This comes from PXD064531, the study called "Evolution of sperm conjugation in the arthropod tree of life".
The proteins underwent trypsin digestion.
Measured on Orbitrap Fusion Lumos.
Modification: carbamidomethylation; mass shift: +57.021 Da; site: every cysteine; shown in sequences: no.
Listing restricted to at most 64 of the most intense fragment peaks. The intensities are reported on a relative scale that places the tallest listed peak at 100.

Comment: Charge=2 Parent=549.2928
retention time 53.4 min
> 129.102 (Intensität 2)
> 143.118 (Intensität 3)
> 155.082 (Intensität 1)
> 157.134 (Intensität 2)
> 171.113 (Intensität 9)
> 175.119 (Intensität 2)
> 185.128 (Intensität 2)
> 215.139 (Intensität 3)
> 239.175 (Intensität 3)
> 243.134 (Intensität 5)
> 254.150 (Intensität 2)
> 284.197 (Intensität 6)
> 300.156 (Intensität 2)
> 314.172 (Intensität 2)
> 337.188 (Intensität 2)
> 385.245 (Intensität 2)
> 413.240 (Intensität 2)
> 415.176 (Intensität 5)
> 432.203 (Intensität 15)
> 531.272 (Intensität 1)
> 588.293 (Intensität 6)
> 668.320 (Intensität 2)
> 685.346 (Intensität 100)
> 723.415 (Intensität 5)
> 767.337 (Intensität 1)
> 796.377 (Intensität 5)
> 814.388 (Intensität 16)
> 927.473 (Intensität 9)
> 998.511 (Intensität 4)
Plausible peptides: unknown
Observed mass: 1096.571 Da